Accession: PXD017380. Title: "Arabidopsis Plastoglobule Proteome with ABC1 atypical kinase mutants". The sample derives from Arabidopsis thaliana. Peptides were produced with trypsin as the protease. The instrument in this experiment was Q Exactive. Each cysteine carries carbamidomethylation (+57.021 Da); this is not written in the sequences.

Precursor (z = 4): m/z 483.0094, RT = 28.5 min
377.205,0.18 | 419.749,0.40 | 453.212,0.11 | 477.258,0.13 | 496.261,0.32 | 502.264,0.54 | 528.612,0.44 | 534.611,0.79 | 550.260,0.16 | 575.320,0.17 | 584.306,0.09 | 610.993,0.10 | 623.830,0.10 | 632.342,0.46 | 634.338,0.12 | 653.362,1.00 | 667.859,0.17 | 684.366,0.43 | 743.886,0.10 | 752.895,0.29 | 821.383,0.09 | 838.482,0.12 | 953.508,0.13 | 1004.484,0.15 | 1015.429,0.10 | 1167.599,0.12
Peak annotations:
mz,ion
419.749,y7++
453.212,HTVD internal
477.258,y8++
502.264,y13+++
534.611,y14+++
550.260,PHTVD internal
584.306,y10++
653.362,y5
684.366,y12++
743.886,y13-H2O++
752.895,y13++
838.482,y7
953.508,y8
1167.599,y10
Candidates, best first:
1. VIDPHTVDVDGKIYTTR 90%
Mods: none; Molecular formula: C85H137N23O28; Precursor mass error: +4.2 ppm; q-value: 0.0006